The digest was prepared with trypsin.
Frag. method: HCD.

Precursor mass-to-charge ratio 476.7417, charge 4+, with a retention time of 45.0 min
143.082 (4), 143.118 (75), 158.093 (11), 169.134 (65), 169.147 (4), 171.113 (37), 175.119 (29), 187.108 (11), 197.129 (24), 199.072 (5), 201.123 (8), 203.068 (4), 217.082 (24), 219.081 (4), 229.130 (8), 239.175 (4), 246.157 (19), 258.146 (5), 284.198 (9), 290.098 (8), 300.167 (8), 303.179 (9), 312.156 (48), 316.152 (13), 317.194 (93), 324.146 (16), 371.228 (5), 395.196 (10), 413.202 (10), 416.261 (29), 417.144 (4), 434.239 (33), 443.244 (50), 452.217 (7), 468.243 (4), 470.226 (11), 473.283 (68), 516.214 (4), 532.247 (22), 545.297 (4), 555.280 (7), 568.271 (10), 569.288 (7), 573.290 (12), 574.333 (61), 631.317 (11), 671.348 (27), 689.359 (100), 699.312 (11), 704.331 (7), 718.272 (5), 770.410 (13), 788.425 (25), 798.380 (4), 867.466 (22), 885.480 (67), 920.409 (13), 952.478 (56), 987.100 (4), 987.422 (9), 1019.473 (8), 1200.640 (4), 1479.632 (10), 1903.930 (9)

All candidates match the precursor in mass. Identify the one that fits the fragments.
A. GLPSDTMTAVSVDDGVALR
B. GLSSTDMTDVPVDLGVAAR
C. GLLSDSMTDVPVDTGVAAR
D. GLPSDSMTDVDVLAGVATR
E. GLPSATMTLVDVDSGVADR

GLLSDSMTDVPVDTGVAAR, option C.

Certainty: 99%
Fragment matches: y1 +R = 175.119, y2 +A = 246.157, y3 +A = 317.194, y4 +V = 416.261, y5 +G = 473.283, y6 +T = 574.333, y7 +D = 689.359, y8 +V = 788.425, y9 +P = 885.480, y9++ = 443.244, b2 +GL = 171.113, b3 +L = 284.198, b4 +S = 371.228, b6 +DS = 573.290, b7 +M = 704.331, b9 +TD = 920.409, b10 +V = 1019.473, y1-NH3 = 158.093, y2-NH3 = 229.130, y3-NH3 = 300.167, y7-H2O = 671.348, y8-H2O = 770.410, y9-H2O = 867.466, y9-H2O++ = 434.239, b5-H2O = 468.243, b6-H2O = 555.280, a2 = 143.118, a6 = 545.297, parent++ = 952.478, int AA = 143.082, int VP-CO = 169.134, int VP = 197.129, int TD-H2O = 199.072, int LS = 201.123, int SD = 203.068, int TD = 217.082, int SM = 219.081, int TGV = 258.146, int SDS = 290.098, int DVP = 312.156, int LSD = 316.152, int TDVP = 413.202, int PVDTG = 470.226